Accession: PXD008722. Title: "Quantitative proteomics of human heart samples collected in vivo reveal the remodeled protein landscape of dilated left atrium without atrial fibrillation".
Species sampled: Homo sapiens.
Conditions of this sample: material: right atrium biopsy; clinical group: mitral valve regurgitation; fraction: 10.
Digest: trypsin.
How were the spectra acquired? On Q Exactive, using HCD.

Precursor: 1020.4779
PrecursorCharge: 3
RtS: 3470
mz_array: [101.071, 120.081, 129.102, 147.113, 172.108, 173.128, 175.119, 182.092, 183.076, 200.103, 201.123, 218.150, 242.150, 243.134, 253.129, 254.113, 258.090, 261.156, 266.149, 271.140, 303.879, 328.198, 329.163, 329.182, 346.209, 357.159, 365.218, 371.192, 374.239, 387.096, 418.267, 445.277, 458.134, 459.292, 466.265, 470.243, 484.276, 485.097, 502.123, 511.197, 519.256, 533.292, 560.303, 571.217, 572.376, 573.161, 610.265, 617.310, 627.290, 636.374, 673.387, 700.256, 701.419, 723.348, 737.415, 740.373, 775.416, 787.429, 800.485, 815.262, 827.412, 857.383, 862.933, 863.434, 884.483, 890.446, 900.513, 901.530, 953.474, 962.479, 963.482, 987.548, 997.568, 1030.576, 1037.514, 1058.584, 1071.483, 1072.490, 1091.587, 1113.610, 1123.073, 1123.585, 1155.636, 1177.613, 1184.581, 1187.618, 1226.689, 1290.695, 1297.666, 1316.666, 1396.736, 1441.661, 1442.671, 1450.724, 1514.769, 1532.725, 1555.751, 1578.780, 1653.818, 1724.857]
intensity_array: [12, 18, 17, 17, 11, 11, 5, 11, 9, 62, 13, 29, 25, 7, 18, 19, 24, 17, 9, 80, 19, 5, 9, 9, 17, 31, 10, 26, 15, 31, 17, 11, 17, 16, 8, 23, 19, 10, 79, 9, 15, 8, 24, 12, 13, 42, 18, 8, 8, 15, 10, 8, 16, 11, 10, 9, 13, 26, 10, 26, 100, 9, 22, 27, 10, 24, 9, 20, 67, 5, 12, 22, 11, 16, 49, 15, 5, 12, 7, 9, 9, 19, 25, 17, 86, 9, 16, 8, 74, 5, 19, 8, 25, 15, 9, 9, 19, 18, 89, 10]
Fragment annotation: 147.113 y1 +K; 218.150 y2 +A; 346.209 y3 +Q; 459.292 y4 +L; 572.376 y5 +L; 701.419 y6 +E; 800.485 y7 +V; 901.530 y8 +T; 1030.576 y9 +E; 1177.613 y10 +M(ox); 1290.695 y11 +L; 1450.724 y12 +C(cam); 1578.780 y14 +GA; 1123.073 y21^2; 387.096 b3 +C(cam)DQ(-nh3); 502.123 b4 +D; 573.161 b5 +A; 815.262 b7 +QN; 129.102 y1-H2O; 201.123 y2-NH3; 328.198 y3-H2O; 329.182 y3-NH3; 1113.610 y10-CH4SO; 1226.689 y11-CH4SO; 485.097 b4-NH3; 242.150 internal AGL; 484.276 internal ELLQ; 101.071 imm Q
Leading candidate: C(cam)DQ(-nh3)DAQNPLSAGLQGAC(cam)LM(ox)ETVELLQAK
Confidence: 0.75
Alternative assignments: none